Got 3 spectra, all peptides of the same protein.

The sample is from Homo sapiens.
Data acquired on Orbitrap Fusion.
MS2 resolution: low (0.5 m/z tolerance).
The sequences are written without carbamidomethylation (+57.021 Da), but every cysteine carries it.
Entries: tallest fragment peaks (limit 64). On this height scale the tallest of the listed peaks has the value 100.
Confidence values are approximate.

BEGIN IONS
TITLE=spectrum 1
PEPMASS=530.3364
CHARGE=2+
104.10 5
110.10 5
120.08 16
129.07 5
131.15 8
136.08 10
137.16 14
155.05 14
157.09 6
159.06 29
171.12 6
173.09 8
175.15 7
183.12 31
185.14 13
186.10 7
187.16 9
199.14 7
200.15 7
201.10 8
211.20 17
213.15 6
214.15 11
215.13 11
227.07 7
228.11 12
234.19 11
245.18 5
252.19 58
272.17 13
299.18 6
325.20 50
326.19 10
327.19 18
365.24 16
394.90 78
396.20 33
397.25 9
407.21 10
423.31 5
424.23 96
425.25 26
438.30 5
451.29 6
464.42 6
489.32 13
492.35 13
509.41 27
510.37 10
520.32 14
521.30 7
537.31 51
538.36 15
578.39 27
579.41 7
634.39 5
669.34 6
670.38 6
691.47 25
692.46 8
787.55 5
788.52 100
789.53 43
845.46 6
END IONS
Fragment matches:
131.15,a2
137.16,y1-H2O
155.05,y1
159.06,b2
234.19,y2-H2O
252.19,y2
272.17,b3
365.24,y3
394.90,y7 2+
451.29,y8 2+
464.42,y4
578.39,y5
691.47,y6
692.46,y6 13C
788.52,y7
789.53,y7 13C
Proposed peptides:
* TGIPLNVLPK[+8.0142] | 0.99

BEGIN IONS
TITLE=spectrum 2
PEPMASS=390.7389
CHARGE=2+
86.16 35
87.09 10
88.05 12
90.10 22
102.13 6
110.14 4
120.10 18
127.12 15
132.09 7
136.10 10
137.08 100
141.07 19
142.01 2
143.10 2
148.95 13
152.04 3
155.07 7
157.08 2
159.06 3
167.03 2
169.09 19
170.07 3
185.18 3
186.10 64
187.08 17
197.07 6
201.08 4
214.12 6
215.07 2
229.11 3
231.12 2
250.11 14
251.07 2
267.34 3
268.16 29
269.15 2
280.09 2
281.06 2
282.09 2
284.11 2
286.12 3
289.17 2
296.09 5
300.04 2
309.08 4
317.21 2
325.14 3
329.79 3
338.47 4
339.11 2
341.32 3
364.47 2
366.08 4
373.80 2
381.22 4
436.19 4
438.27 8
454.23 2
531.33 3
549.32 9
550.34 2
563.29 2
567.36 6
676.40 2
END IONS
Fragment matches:
86.16,imm L/I
132.09,y1
186.10,a2
197.07,b2-NH3
214.12,b2
250.11,y2-H2O
268.16,y2
325.14,b3-H2O
381.22,y3
438.27,y4
549.32,y5-H2O
567.36,y5
Proposed peptides:
* NVEGLK[+8.0142]L | 0.99

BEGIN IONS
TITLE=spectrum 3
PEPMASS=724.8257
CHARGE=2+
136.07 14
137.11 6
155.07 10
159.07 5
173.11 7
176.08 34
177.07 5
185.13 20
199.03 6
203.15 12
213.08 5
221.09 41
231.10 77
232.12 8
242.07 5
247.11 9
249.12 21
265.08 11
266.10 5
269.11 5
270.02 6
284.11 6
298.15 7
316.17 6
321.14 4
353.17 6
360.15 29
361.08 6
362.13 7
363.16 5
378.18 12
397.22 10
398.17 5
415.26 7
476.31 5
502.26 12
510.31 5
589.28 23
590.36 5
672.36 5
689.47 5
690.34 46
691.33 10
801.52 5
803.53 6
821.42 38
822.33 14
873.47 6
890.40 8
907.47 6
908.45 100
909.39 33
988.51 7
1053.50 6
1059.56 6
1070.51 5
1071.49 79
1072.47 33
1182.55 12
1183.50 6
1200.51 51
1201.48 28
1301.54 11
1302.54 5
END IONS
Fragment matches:
136.07,imm Y
185.13,y1
221.09,a2
231.10,b2-H2O
249.12,b2
298.15,y2-H2O
316.17,y2
360.15,b3-H2O
361.08,b3-H2O 13C
378.18,b3
397.22,y3-H2O
415.26,y3
502.26,y4
589.28,y5
590.36,y5 13C
672.36,y6-H2O
690.34,y6
691.33,y6 13C
821.42,y7
822.33,y7 13C
890.40,y8-H2O
908.45,y8
909.39,y8 13C
1053.50,y9-H2O
1071.49,y9
1072.47,y9 13C
1182.55,y10-H2O
1200.51,y10
1201.48,y10 13C
1301.54,y11
1302.54,y11 13C
Proposed peptides:
* FTEYSMTSSVMR[+10.0083] | 0.99

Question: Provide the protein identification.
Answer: Protein LTV1 homolog (LTV1, Q96GA3).

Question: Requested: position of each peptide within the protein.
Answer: FTEYSMTSSVMR (240-251), TGIPLNVLPK (382-391), NVEGLKL (469-475).

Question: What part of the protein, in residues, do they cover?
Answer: That is 29 of 475 residues, so 6%.